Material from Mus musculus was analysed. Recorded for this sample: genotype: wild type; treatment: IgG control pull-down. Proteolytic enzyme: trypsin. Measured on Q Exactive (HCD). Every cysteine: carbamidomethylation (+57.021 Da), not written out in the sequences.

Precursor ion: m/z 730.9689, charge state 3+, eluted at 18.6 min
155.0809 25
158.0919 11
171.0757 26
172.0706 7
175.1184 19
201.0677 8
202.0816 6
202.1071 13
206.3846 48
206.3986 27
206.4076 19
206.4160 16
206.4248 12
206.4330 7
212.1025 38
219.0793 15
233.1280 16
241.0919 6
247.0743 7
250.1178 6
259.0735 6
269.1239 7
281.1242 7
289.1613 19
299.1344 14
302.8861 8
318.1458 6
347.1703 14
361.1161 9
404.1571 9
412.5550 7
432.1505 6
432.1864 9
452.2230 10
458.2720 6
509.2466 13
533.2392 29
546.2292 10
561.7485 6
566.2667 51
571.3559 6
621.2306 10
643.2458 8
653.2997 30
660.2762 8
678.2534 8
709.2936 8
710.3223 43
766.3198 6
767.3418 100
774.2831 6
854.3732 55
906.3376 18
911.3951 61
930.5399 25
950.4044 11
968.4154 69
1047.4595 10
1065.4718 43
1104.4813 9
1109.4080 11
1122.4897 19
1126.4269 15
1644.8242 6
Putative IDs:
1. N(+0.98)MGGPYGGGNYGPGGSGGSGGYGGR (0.95)
Calculated monoisotopic mass: 2189.8821 Da | Bonds covered: 18 of 24 | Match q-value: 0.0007 | Protein match: Heterogeneous nuclear ribonucleoproteins A2/B1 (Hnrnpa2b1, O88569) | Location: 326-350 | Observed mass: 2189.885 Da
Marked peaks: 767.34 y9, 968.42 y12, 911.40 y11, 854.37 y10, 566.27 y6, 710.32 y8, 1065.47 y13, 212.10 int(GGP), 653.30 y7, 533.24 y13²⁺, 155.08 int(GP), 175.12 y1, 1122.49 y14, 289.16 y3, 906.34 b10, 219.08 a2, 1126.43 b12, 299.13 int(PGGS), 509.25 y5, 950.40 y12-H2O, 158.09 y1-NH3, 452.22 y4, 546.23 int(PYGGGN), 621.23 b6, 1047.46 y13-H2O, 1104.48 y14-H2O, 361.12 b4, 432.19 int(NYGP), 678.25 b7, 172.07 int(GN), 247.07 b2, 269.12 int(GPGG), 318.15 y7-H2O²⁺, 774.28 b9-H2O, 202.08 int(GGS), 561.75 y14²⁺